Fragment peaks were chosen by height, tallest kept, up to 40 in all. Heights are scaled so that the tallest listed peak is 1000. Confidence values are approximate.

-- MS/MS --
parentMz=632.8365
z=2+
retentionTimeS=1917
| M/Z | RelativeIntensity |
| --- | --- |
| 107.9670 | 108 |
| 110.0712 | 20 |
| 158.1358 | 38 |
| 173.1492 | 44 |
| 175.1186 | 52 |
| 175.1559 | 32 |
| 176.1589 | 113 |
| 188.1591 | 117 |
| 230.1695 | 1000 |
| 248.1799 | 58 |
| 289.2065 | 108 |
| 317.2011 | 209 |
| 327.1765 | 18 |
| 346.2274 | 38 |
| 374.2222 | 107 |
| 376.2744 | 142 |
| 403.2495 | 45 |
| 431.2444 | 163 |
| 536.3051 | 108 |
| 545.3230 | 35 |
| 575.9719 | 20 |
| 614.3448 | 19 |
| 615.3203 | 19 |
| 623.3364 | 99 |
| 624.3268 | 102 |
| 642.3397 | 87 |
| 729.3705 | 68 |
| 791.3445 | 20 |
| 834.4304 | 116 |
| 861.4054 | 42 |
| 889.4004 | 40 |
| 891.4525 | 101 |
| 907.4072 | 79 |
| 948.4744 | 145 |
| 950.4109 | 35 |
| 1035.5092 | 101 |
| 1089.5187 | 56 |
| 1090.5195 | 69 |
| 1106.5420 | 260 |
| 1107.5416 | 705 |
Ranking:
* [TMT6plex]-SGGPNSC[Carbamidomethyl]K[TMT6plex] [0.99]
Modifications: a TMT 6/10/11-plex tag on the N-terminus, carbamidomethylation on C7 and a TMT 6/10/11-plex tag on K8; Calculated monoisotopic mass: 1263.6647 Da; Share of listed intensity explained: 58%; Protein's organism: Mus musculus; Observed mass: 1263.658 Da; Order not fixed by the main ion series: P4-N5
Marked peaks:
376.2744: y(1)+
536.3051: y(2)+
623.3364: y(3)+
834.4304: y(5)+
891.4525: y(6)+
948.4744: y(7)+
317.2011: b(1)+
374.2222: b(2)+
431.2444: b(3)+
642.3397: b(5)+
729.3705: b(6)+
889.4004: b(7)+
289.2065: a(1)+
346.2274: a(2)+
403.2495: a(3)+
614.3448: a(5)+
861.4054: a(7)+
624.3268: precursor-NH3++
230.1695: whole tag

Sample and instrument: The sample comes from Mus musculus. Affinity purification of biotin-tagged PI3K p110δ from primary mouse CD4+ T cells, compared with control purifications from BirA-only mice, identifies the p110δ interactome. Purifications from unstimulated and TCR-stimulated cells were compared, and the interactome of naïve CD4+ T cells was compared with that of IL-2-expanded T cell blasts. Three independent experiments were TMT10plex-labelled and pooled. Digest: trypsin. Acquisition details: instrument Q Exactive Plus, fragmentation HCD.